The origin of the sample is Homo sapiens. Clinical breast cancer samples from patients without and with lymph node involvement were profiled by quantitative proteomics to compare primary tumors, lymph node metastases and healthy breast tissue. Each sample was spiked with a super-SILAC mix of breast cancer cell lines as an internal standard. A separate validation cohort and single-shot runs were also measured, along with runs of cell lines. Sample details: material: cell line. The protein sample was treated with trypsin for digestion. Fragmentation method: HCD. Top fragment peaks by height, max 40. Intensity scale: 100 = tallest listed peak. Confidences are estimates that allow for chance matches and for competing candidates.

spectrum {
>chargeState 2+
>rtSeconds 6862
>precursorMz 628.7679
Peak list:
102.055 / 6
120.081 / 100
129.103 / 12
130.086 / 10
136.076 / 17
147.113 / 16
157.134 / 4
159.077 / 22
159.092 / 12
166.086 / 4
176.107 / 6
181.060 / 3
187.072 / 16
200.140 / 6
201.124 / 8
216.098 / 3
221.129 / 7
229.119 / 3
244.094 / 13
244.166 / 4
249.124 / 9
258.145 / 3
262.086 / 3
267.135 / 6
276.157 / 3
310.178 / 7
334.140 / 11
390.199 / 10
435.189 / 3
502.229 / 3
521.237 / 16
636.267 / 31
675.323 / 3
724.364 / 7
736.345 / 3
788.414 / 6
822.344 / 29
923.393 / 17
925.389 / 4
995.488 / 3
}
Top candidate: DAFTWN[+0.9840]MNEK
Certainty: 0.99
Alternative assignments: nothing close
Bonds covered: 8 of 9
From protein: SWI/SNF-related matrix-associated actin-dependent regulator of chromatin subfamily B member 1 (SMARCB1, Q12824)
Observed mass: 1255.521 Da
Peak identities:
- Imm-E, 102.055
- Imm-F, 120.081
- y1-H2O, 129.103
- y1-NH3, 130.086
- y1, 147.113
- a2, 159.077
- Imm-W, 159.092
- b2, 187.072
- internal NE-CO, 216.098
- internal FT-CO, 221.129
- internal NE, 244.094
- internal FT, 249.124
- y2-H2O, 258.145
- y2, 276.157
- b3, 334.140
- y3, 390.199
- b4, 435.189
- y4, 521.237
- y5, 636.267
- y6, 822.344
- y7, 923.393